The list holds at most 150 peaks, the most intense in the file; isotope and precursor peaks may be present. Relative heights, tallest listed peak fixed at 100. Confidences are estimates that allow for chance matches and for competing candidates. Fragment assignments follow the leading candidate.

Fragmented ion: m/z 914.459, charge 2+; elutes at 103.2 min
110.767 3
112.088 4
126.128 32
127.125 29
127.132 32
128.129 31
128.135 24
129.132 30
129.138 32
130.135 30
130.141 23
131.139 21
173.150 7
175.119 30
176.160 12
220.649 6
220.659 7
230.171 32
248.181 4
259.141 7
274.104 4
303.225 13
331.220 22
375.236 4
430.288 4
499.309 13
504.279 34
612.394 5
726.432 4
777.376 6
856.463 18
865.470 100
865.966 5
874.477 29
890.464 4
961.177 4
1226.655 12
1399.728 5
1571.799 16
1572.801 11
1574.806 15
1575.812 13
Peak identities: 175.119: y1 +R | 375.236: y3 +VT | 504.279: y4 +E | 777.376: y7 +SAD | 890.464: y8 +L | 331.220: b1 +(+229.16)-T | 430.288: b2 +V | 259.141: y2-17 | 1399.728: y13-98 | 499.309: b3-98 | 612.394: b4-98 | 726.432: b5-98 | 1226.655: b10-98 | 303.225: a1 | 865.470: parent-98^2+ | 274.104: int(SAD) | 112.088: R-17 immonium | 230.171: cleaved tag | 126.128: reporter ion | 127.125: reporter ion | 127.132: reporter ion | 128.129: reporter ion | 128.135: reporter ion | 129.132: reporter ion | 129.138: reporter ion | 130.135: reporter ion | 130.141: reporter ion | 131.139: reporter ion | 865.966: parent-98^2+ isotope
Sequences that fit: {"(+229.16)-TVS(+79.97)LNNLSADEVTR": "almost certain, 99%"}
Matched intensity: 80%
Bonds covered: 7 of 13
Protein match: NADH dehydrogenase [ubiquinone] 1 alpha subcomplex subunit 2 (Ndufa2, Q9CQ75)

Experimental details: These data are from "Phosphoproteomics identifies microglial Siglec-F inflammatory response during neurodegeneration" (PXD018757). Sampled organism(s): Mus musculus. The proteins underwent trypsin digestion. Fragmentation type: HCD.